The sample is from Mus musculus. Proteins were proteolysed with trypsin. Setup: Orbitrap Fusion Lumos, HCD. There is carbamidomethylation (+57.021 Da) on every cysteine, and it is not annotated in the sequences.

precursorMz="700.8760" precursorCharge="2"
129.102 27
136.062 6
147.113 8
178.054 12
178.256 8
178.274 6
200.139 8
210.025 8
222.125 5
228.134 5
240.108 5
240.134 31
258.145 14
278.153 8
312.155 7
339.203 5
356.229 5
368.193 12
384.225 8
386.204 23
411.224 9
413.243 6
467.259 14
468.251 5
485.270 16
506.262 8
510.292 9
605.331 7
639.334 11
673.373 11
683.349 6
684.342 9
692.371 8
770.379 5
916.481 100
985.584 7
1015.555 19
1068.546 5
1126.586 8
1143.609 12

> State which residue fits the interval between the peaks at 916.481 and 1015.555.
Measured gap 99.074 versus residue mass 99.068: a match to valine (V).

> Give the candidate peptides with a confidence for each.
- EKQVPVDVVEMK (prob. 99%)

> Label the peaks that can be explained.
129.102 (y1-H2O); 147.113 (y1); 200.139 (int(QV-CO)); 228.134 (int(QV)); 240.134 (b2-H2O); 258.145 (b2); 278.153 (y2); 312.155 (int(PVD)); 356.229 (int(KQV)); 368.193 (b3-H2O); 386.204 (b3); 411.224 (int(VPVD)); 413.243 (int(VDVV)); 467.259 (b4-H2O); 468.251 (b4-NH3); 485.270 (b4); 506.262 (y4); 510.292 (int(PVDVV)); 605.331 (y5); 639.334 (int(PVDVVE)); 692.371 (p-NH3²⁺); 916.481 (y8); 1015.555 (y9); 1126.586 (y10-NH3); 1143.609 (y10)

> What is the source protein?
Eukaryotic translation initiation factor 3 subunit B (Eif3b, Q8JZQ9), residues 540 to 551.